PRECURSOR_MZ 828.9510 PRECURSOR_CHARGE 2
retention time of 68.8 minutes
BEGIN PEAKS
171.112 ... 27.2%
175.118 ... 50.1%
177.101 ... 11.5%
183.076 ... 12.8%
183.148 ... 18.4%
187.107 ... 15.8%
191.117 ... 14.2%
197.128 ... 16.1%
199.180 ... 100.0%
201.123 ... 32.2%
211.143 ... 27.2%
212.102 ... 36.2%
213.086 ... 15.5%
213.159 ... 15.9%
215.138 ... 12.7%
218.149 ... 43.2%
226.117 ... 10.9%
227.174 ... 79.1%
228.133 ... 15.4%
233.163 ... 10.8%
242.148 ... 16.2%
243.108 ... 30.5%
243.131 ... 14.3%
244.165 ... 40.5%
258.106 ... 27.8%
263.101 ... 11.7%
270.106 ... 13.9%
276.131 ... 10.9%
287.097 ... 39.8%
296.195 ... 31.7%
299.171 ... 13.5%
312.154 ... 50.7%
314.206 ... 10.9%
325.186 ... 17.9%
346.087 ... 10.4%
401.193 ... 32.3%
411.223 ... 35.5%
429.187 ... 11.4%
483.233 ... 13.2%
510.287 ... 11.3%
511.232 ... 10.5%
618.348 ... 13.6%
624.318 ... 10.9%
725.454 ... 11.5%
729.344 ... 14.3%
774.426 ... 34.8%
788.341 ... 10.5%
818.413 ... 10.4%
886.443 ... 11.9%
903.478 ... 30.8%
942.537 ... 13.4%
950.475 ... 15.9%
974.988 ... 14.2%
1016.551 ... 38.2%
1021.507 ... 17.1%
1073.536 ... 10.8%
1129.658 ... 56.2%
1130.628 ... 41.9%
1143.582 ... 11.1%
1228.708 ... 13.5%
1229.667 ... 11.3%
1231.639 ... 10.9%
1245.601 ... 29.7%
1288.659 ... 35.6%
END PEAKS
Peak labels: 201.12 (y2-NH3) | 218.15 (y2) | 243.11 (b3) | 314.21 (y3-NH3) | 401.19 (a4) | 429.19 (b4) | 511.23 (b5-NH3) | 618.35 (y6) | 624.32 (b6-NH3) | 774.43 (y8) | 886.44 (y9-NH3) | 903.48 (y9) | 1016.55 (y10) | 1129.66 (y11) | 1228.71 (y12)
Peptide: AGNWVLLEGVDATIAK
Match confidence: near certain
PTMs: none | Matched intensity: 26% | Bonds covered: 8 of 15 | From protein: 116 kDa U5 small nuclear ribonucleoprotein component (PHATRDRAFT_45319, B7FX99) | Residues: 586-601 | Protein's organism: Phaeodactylum tricornutum | Stretches of unproven order: A1-N3, G9-V10, D11-I14, A15-K16

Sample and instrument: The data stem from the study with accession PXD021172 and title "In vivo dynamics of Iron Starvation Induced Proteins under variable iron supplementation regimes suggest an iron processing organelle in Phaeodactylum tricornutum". The biological material was derived from Phaeodactylum tricornutum. Recorded for this sample: material: cells. The protein sample was treated with trypsin for digestion. MS/MS acquired on Q Exactive Plus.